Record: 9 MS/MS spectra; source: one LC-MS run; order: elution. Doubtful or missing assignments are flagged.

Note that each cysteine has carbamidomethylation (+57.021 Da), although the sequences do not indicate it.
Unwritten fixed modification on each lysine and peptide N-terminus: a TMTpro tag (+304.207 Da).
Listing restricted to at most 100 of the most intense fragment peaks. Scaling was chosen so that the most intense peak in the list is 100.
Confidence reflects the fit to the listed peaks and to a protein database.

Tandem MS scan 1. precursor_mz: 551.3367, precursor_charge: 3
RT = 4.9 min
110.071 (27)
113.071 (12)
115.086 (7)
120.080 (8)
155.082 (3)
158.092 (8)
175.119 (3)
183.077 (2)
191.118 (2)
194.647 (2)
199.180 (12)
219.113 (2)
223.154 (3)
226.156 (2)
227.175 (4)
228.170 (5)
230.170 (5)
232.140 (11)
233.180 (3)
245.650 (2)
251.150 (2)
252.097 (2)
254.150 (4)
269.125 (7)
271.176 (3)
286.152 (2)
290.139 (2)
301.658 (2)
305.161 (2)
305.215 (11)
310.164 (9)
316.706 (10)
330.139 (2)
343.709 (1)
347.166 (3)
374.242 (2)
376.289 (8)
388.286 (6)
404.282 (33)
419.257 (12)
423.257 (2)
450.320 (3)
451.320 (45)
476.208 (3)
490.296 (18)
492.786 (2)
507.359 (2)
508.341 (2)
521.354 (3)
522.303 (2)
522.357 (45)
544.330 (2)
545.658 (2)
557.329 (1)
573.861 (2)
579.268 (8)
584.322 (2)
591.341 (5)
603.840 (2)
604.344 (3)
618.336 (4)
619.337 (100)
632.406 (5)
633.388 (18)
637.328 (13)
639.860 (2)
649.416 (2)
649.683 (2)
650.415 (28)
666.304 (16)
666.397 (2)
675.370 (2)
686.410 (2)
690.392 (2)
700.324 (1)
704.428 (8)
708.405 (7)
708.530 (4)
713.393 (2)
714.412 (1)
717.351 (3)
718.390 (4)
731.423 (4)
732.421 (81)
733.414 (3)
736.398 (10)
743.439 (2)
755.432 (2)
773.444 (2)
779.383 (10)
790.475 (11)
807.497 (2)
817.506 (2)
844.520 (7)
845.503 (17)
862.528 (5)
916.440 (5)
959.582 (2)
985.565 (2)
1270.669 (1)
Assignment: NAELLRQ[+0.9840]AK (85%); or NAELLRQAK picked at isotope +1 (5%)
Either deamidation, or the instrument picked a heavier isotope.
Explained peaks (best match):
- 619.337: b3
- 732.421: b4
- 451.320: y1
- 522.357: y2
- 490.296: b2
- 633.388: y3-H2O
- 845.503: b5
- 199.180: int LL-CO
- 419.257: b1
- 790.475: y4-NH3
- 305.215: whole tag
- 704.428: a4
- 591.341: a3
- 227.175: int LL
- 286.152: int RQ[+0.9840]
- 545.658: precursor-NH3(3+)
- 817.506: a5
- 807.497: y4
- 714.412: b4-H2O

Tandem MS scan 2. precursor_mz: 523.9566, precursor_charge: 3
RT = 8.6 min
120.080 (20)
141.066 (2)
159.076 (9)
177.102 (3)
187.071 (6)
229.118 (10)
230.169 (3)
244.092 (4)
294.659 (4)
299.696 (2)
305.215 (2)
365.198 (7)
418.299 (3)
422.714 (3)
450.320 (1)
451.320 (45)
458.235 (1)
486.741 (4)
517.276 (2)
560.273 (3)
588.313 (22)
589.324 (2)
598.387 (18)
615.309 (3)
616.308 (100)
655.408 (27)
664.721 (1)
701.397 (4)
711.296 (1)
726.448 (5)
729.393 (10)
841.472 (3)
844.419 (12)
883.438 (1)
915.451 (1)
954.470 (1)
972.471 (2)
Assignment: unassigned

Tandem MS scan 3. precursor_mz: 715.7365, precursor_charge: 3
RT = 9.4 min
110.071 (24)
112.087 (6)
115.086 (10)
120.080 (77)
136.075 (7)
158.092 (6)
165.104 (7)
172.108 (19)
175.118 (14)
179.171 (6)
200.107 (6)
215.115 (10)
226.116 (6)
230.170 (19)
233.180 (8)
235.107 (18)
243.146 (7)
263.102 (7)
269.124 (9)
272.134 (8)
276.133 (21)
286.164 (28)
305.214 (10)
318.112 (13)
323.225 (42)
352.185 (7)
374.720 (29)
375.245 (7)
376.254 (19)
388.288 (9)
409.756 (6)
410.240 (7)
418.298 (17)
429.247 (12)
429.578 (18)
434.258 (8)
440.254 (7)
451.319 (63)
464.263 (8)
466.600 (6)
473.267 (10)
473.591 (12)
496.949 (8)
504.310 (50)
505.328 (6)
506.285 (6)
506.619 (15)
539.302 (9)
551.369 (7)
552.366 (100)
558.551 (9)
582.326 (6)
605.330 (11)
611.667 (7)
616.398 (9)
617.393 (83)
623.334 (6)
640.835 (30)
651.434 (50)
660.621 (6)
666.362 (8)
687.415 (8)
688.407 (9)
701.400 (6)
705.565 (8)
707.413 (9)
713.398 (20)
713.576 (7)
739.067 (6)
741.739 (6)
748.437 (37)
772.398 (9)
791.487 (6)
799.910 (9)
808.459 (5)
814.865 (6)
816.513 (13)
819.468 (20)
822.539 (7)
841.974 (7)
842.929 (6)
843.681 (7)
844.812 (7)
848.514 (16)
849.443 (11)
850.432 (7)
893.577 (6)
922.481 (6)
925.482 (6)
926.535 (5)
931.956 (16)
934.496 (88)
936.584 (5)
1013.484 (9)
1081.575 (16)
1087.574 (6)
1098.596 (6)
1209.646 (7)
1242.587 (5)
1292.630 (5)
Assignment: AQLMADFQ[+0.9840]AGRVTK (80%); or AQLMADFQAGRVTK picked at isotope +1 (10%)
Either deamidation, or the instrument picked a heavier isotope.
Explained peaks (best match):
- 552.366: y2
- 934.496: b6
- 617.393: b3
- 120.080: imm(F)
- 451.319: y1
- 651.434: y3
- 504.310: b2
- 748.437: b4
- 819.468: b5
- 376.254: b1
- 235.107: int DF-CO
- 1081.575: b7
- 318.112: int MAD
- 305.214: whole tag
- 263.102: int DF
- 112.087: imm(R-NH3)

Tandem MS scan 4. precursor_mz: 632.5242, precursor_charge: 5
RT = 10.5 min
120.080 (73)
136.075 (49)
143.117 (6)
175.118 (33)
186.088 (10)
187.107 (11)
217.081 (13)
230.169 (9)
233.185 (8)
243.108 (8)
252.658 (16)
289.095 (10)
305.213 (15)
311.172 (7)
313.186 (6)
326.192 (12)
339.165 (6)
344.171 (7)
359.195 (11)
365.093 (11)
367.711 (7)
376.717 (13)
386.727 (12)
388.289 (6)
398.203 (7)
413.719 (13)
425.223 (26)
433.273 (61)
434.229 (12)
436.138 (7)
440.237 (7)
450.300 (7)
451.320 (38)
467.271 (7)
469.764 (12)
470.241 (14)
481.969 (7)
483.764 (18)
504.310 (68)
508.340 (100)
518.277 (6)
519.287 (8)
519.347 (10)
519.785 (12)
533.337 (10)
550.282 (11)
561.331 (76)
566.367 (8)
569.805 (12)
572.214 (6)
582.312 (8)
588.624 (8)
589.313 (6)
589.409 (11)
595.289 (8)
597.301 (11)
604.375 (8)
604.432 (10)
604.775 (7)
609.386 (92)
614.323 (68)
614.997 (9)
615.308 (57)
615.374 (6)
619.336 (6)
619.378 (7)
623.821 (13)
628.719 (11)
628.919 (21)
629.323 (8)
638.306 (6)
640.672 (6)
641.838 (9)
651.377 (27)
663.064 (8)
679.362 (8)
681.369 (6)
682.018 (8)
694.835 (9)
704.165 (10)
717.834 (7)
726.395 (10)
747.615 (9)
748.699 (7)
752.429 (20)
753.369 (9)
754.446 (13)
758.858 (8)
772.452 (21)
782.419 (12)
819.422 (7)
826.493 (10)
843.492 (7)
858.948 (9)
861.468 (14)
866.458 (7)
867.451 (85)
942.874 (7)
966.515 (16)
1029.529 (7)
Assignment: QAFTDVATGSLGQGLGAACGM[+15.9949]AYTGK picked at isotope +2 (90%)
Explained peaks:
- 508.340: y2
- 609.386: y3
- 867.451: b5
- 120.080: imm(F)
- 504.310: b2
- 433.273: b1
- 136.075: imm(Y)
- 451.320: y1
- 651.377: b3
- 772.452: y4
- 628.919: precursor-NH3(5+) 13C
- 752.429: b4
- 966.515: b6
- 305.213: whole tag
- 754.446: y4-H2O
- 217.081: int TD
- 386.727: y4(2+)
- 628.719: precursor-NH3(5+)
- 365.093: int CGM[+15.9949]
- 359.195: int TGSL
- 186.088: int GQ
- 289.095: int ACG
- 694.835: y11-H2O(2+)
- 243.108: int GQG
- 595.289: y8-H2O(2+)
- 1029.529: y7-H2O
- 843.492: y5
- 313.186: int LGAA

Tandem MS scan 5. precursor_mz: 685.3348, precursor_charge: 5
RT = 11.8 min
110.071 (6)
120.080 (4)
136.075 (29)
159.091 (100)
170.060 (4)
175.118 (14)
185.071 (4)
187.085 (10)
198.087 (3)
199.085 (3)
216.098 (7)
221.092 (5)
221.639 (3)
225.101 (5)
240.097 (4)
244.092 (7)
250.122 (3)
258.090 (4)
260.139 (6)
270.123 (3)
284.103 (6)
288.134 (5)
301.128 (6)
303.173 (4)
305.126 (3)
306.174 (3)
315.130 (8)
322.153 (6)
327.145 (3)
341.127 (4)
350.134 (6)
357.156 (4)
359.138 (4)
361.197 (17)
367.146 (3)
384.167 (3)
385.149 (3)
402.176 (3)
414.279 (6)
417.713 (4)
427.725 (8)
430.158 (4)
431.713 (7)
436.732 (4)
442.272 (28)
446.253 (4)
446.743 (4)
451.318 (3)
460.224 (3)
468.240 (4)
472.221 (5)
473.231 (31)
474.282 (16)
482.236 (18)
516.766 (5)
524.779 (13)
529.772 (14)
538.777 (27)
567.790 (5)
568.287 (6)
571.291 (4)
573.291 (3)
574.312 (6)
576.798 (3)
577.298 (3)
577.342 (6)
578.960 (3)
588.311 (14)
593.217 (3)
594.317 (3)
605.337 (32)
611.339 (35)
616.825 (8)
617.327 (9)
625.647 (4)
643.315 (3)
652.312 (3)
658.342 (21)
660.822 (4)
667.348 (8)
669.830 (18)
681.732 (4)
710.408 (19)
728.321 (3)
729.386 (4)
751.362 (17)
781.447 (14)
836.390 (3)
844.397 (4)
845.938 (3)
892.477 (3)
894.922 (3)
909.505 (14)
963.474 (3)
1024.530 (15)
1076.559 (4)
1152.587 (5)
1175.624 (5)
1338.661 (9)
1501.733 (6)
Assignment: HYPCTLVGTWNTWYGEQDQAVHLWR picked at isotope +1 (99%)
Explained peaks:
- 159.091: imm(W)
- 611.339: y4
- 605.337: b2
- 473.231: b5-H2O(2+)
- 136.075: imm(Y)
- 442.272: b1
- 538.777: b6(2+)
- 658.342: b9-H2O(2+)
- 710.408: y5
- 669.830: y11(2+)
- 482.236: b5(2+)
- 751.362: y12(2+)
- 361.197: y2
- 474.282: y3
- 1024.530: y8
- 781.447: y6
- 529.772: b6-H2O(2+)
- 909.505: y7
- 588.311: b7(2+)
- 175.118: y1
- 1338.661: y11
- 617.327: b8(2+) 13C
- 667.348: b9(2+)
- 616.825: b8(2+)
- 315.130: int GEQ
- 216.098: int NT
- 431.713: b4(2+)
- 244.092: int QD
- 1501.733: y12
- 577.342: a2
- 260.139: int TW-CO
- 350.134: int YGE
- 568.287: y9-NH3(2+)
- 414.279: a1
- 301.128: int WN
- 110.071: imm(H)
- 1152.587: y9
- 288.134: int TW
- 1175.624: b7
- 472.221: int PCTL
- 221.092: int YG
- 567.790: y9-H2O(2+)
- 681.732: precursor-NH3(5+)
- 430.158: int GEQD
- 446.743: y7-NH3(2+)
- 844.397: y13(2+)
- 571.291: int PCTLV
- 303.173: b2(2+)
- 359.138: int PCT
- 1076.559: b6
- 341.127: int PCT-H2O
- 258.090: int PC
- 660.822: y11-H2O(2+)
- 198.087: int NT-H2O
- 892.477: y7-NH3
- 306.174: y4(2+)
- 577.298: y9(2+) 13C
- 221.639: b1(2+)
- 963.474: b5
- 402.176: int TWN
- 894.922: y14(2+)
- 384.167: int TWN-H2O
- 576.798: y9(2+)
- 270.123: int TW-H2O
- 594.317: y4-NH3

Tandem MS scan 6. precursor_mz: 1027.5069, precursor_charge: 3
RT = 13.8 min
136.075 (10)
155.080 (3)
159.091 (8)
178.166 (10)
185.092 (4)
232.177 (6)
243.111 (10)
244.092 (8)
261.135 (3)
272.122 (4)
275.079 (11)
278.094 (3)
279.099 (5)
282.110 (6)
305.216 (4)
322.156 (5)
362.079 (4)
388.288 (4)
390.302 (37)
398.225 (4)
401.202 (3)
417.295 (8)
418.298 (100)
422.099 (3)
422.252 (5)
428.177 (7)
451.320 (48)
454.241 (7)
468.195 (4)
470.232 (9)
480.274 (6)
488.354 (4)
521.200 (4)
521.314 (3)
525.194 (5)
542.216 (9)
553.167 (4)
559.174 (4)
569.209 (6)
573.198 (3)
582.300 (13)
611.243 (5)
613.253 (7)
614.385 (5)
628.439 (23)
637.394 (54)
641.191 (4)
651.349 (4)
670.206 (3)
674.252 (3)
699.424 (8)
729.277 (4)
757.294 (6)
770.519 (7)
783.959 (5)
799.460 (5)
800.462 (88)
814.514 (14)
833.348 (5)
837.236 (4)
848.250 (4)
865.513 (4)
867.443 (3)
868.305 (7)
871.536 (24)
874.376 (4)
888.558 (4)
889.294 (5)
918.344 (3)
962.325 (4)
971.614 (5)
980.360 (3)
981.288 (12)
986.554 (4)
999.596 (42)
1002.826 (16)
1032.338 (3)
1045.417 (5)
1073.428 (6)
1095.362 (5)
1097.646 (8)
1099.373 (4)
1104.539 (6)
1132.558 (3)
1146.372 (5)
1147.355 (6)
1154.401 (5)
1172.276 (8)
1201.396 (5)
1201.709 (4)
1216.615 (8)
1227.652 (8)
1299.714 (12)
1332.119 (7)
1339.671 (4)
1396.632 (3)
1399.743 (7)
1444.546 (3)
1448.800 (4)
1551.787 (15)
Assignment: LPLWGQPSDQNCYDDSVYWK picked at isotope +1 (98%)
Explained peaks:
- 418.298: b1
- 800.462: y3
- 637.394: y2
- 451.320: y1
- 999.596: b6
- 390.302: a1
- 871.536: b5
- 628.439: b3
- 814.514: b4
- 582.300: int PLWGQ
- 275.079: int NC
- 136.075: imm(Y)
- 542.216: int PSDQN
- 1216.615: y7
- 244.092: int DQ
- 159.091: imm(W)
- 454.241: int PLWG
- 428.177: int QPSD
- 279.099: int YD
- 185.092: int PS
- 986.554: y5
- 305.216: whole tag
- 553.167: int NCYD

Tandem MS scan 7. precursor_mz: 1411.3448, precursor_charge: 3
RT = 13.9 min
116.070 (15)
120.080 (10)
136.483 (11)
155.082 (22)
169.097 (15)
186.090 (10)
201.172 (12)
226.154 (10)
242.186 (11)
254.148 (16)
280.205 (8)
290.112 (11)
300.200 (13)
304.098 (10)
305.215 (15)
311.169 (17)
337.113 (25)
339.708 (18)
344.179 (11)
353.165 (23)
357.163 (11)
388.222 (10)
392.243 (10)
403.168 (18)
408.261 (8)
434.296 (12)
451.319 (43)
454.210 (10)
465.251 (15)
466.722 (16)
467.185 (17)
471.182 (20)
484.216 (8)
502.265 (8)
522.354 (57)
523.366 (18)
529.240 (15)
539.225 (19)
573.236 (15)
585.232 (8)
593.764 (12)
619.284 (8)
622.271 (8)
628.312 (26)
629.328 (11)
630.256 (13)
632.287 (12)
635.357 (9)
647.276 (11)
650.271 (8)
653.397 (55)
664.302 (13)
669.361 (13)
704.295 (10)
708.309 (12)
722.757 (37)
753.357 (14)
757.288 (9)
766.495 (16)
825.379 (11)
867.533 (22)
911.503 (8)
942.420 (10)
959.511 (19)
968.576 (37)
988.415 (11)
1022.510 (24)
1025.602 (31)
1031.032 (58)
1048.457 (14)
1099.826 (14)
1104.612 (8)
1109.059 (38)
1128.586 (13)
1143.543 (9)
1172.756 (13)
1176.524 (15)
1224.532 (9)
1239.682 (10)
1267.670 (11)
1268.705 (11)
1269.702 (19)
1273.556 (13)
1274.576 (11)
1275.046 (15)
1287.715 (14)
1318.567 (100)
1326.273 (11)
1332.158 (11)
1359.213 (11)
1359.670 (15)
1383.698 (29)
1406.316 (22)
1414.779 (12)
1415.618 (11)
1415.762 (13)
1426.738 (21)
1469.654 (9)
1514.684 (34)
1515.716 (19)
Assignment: CWSSDTYNPVPGVMDGVPSANNYQGGFGTTLMAK picked at isotope +2 (90%)
Explained peaks:
- 1318.567: b8
- 1031.032: y17(2+)
- 522.354: y2
- 653.397: y3
- 451.319: y1
- 1109.059: y19(2+)
- 968.576: y6
- 1514.684: b10
- 1025.602: y7
- 1022.510: y17-NH3(2+)
- 867.533: y5
- 1269.702: y10-NH3
- 311.169: int NPV
- 766.495: y4
- 254.148: int VPG
- 305.215: whole tag
- 465.251: b1
- 1414.779: y11
- 434.296: y1-NH3
- 825.379: b4
- 1268.705: y10-H2O
- 647.276: int PSANNY
- 1415.618: b9
- 120.080: imm(F)
- 304.098: int MDG
- 635.357: y10-NH3(2+)
- 484.216: int PSANN

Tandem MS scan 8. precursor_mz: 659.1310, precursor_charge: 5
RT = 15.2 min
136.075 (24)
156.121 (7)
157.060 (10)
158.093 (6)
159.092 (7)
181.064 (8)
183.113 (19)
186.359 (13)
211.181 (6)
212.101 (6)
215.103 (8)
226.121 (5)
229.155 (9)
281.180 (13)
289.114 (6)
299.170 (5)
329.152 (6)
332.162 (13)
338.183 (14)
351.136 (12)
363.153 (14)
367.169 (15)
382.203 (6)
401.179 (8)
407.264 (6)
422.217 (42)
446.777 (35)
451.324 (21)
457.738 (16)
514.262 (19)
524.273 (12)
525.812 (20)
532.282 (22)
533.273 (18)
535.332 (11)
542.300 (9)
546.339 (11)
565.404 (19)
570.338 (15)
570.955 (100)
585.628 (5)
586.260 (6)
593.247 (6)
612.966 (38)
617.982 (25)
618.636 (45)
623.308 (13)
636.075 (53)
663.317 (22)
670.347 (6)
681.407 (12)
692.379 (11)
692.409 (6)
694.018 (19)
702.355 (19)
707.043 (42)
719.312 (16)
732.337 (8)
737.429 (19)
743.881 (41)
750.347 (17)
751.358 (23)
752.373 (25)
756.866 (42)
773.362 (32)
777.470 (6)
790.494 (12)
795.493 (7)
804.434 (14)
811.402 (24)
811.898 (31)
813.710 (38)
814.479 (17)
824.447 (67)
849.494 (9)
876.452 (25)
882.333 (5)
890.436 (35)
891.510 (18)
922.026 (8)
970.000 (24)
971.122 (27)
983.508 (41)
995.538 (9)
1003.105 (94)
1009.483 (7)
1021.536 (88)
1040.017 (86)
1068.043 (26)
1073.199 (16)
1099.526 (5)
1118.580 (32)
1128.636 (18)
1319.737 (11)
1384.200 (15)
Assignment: SNHAEAAQCLVHSAALVAEYLSMLEDR picked at isotope +2 (50%)
Explained peaks:
- 422.217: b5(2+)
- 811.898: b12(2+)
- 1068.043: b18(2+)
- 617.982: b15(3+)
- 876.452: b22(3+)
- 136.075: imm(Y)
- 532.282: y4
- 663.317: y5
- 514.262: y4-H2O
- 750.347: y6
- 457.738: b6(2+)
- 367.169: y6-NH3(2+)
- 332.162: y5(2+)
- 732.337: y6-H2O
- 401.179: y3-H2O
- 1009.483: y8-NH3
- 158.093: y1-NH3

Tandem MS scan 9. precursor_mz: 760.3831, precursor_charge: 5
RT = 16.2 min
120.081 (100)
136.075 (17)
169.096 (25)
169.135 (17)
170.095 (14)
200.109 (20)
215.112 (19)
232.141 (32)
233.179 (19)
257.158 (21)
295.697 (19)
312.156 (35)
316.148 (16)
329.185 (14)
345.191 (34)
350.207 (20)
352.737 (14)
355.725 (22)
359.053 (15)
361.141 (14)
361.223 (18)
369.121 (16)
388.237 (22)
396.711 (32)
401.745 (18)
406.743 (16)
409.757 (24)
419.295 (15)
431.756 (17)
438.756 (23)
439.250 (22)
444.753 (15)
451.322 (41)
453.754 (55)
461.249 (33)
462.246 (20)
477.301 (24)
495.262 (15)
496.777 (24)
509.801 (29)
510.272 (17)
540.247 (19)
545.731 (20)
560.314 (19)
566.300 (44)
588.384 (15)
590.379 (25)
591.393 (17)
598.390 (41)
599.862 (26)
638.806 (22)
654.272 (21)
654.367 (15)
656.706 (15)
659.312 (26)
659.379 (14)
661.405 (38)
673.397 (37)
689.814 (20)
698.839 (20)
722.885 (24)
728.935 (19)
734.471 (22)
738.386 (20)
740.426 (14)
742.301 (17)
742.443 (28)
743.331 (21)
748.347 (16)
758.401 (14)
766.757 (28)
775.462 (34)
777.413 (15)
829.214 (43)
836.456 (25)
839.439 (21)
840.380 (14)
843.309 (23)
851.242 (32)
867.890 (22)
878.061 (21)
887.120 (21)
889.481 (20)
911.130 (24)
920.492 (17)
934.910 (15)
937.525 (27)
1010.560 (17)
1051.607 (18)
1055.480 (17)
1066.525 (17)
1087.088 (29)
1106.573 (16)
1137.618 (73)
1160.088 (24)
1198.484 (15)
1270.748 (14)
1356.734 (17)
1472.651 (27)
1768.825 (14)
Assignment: ATIANMCPEYGATAAFFPVDEVSITYLVQTGR picked at isotope +1 (90%)
Explained peaks:
- 120.081: imm(F)
- 1137.618: y10
- 673.397: y6
- 312.156: int PVD
- 775.462: b5
- 461.249: y4
- 232.141: y2
- 937.525: y8
- 590.379: b3
- 836.456: y7
- 477.301: b2
- 889.481: b6-NH3
- 560.314: y5
- 215.112: y2-NH3
- 920.492: y8-NH3
- 136.075: imm(Y)
- 1066.525: b7
- 316.148: int EVS

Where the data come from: The sample is from Homo sapiens. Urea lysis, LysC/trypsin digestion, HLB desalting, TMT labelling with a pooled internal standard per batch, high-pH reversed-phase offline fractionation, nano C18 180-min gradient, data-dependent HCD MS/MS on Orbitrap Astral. Sample details: run type: fraction series; material: spinal cord tissue; extract: high-pH reversed-phase peptide fraction; fraction: 06. The proteins were cleaved with trypsin. Acquisition details: instrument Orbitrap Astral, fragmentation HCD.